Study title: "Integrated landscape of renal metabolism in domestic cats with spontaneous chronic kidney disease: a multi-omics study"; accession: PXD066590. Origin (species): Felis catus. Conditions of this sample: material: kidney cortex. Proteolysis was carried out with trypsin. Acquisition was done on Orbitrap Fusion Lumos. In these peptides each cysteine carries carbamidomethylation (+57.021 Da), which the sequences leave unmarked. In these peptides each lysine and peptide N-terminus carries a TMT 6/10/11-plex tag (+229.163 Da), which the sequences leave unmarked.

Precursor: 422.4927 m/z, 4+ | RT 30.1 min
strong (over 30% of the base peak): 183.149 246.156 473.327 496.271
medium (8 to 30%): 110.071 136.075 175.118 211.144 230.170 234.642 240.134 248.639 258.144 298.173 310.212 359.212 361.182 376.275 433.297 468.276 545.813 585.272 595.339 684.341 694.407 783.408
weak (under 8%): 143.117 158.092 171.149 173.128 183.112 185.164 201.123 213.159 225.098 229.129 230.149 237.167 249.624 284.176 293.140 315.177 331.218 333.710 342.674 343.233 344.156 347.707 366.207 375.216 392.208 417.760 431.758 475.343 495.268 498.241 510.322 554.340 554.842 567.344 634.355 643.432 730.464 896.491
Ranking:
1. EHVVPIVVSHN(deam)AR (prob. 0.99)
Mods: deamidation on N11
Molecular formula: C72[13C]4H124N21[15N]O21
Calculated monoisotopic mass: 1685.9416 Da
Intensity explained: 68%
Cleavages seen: 12 of 12
Source protein: Cadherin domain-containing protein (CDH16, A0ABI7W4K3)
Residues: 739-751
Species: Felis catus
Fragment matches:
  110.071 imm. H
  158.092 y1-NH3
  175.118 y1
  183.149 int PI-CO
  185.164 int IV-CO
  211.144 int PI
  213.159 int IV
  225.098 int SH
  229.129 y2-NH3
  230.170 intact tag
  246.156 y2
  248.639 b2++
  249.624 y4++
  293.140 y5++
  298.173 b3++
  310.212 int VPI
  331.218 a1
  342.674 y6++
  344.156 y3-NH3
  347.707 b4++
  359.212 b1
  361.182 y3
  392.208 y7++
  468.276 a2
  496.271 b2
  498.241 y4
  567.344 a3
  585.272 y5
  595.339 b3
  684.341 y6
  694.407 b4
  783.408 y7
  896.491 y8